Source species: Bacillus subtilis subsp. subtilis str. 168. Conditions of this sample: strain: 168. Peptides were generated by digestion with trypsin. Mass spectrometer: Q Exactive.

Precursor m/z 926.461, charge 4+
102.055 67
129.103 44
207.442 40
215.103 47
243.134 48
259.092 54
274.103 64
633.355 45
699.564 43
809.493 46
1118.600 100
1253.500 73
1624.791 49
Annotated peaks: 1118.600 [y9], 215.103 [b2 +VD], 1253.500 [b10], 129.103 [y1-H2O], 274.103 [internal SAD], 102.055 [imm. E]
Rank 1: VDEDFFEELEEVLISADVGFTTVMELIDELKK
Match probability: 0.60
Other candidates: n/a